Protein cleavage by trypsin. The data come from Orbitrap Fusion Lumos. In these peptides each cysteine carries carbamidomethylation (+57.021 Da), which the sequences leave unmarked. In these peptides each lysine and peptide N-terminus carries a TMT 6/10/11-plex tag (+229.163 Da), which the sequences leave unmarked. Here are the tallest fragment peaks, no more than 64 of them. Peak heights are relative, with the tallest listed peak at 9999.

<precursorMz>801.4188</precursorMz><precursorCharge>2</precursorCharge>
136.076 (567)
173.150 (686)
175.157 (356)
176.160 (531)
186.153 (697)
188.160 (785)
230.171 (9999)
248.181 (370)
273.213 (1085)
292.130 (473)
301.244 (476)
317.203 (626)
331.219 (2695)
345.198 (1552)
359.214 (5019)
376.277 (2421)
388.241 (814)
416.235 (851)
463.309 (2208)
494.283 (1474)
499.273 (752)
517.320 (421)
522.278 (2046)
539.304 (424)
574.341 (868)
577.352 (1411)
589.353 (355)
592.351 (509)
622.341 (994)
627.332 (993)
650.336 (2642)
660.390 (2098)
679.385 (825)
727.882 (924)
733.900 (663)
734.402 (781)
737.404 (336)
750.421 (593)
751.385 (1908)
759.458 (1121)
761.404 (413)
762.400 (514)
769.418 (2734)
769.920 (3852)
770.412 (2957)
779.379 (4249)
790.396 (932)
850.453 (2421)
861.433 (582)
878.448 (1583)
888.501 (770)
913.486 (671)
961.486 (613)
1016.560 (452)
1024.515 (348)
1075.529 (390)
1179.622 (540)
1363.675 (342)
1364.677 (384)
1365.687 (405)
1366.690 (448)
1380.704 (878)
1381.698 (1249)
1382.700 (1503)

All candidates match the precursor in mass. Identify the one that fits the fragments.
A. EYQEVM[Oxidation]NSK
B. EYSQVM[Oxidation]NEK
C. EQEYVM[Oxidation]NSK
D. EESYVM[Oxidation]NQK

Best fit: A

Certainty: high, 99%
Explained peaks: 136.076 Y immonium, 230.171 cleaved tag, 331.219 a1, 359.214 b1, 376.277 y1, 463.309 y2, 494.283 a2, 522.278 b2, 577.352 y3, 622.341 a3, 650.336 b3, 660.390 y4-CH4SO, 751.385 a4, 759.458 y5-CH4SO, 769.418 precursor-CH4SO++, 769.920 precursor-CH4SO++ M+1, 779.379 b4, 850.453 a5, 878.448 b5, 888.501 y6-CH4SO, 961.486 b6-CH4SO, 1016.560 y7-CH4SO, 1075.529 b7-CH4SO, 1179.622 y8-CH4SO
Probable second peptide in the scan: DAM[Oxidation]QYASESK, charge 2, m/z 802.41; its peaks: 416.235 b2, 592.351 y3, 679.385 y4, 750.421 y5, 913.486 y6